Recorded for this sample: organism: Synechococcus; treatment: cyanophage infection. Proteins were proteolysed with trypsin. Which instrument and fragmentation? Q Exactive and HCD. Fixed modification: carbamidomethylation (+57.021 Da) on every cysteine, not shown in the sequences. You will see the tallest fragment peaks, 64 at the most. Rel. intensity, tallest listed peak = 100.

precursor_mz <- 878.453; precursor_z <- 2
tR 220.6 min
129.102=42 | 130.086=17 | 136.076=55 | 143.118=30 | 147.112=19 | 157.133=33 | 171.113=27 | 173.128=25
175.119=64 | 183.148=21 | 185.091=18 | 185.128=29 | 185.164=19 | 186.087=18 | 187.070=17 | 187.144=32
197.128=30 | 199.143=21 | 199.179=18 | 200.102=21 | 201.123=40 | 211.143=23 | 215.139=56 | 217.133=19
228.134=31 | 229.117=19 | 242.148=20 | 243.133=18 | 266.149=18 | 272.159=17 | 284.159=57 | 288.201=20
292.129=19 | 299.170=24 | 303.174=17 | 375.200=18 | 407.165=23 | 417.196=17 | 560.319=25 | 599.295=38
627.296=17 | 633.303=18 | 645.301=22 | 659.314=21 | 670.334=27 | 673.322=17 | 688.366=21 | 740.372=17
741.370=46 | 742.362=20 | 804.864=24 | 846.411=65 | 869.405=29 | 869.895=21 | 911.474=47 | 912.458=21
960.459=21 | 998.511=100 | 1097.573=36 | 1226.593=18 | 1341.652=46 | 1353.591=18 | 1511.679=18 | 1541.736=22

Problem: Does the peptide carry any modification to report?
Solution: No reportable modification.

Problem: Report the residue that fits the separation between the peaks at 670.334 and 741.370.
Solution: Delta = 71.036; match: alanine (A) (residue mass 71.037).

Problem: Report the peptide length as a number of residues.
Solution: 17 residues.

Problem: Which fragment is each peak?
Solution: 187.144 = a2 | 197.128 = b2-18 | 215.139 = b2 | 242.148 = internal-GLA | 284.159 = b3-18 | 292.129 = y2 | 417.196 = internal-TSLD | 599.295 = y5 | 659.314 = b6 | 670.334 = y6 | 740.372 = b7-18 | 741.370 = y7 | 911.474 = y9 | 998.511 = y10 | 1097.573 = y11 | 1341.652 = y13 | 1541.736 = y15

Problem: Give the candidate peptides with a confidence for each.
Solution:
1. ITSLDEVSGLAAHLGCL, probability 99%

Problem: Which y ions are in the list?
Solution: y2, y5, y6, y7, y9, y10, y11, y13 and y15.

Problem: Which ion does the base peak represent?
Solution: It is y10 at m/z 998.511: the last 10 residues (SGLAAHLGCL), charge 1+.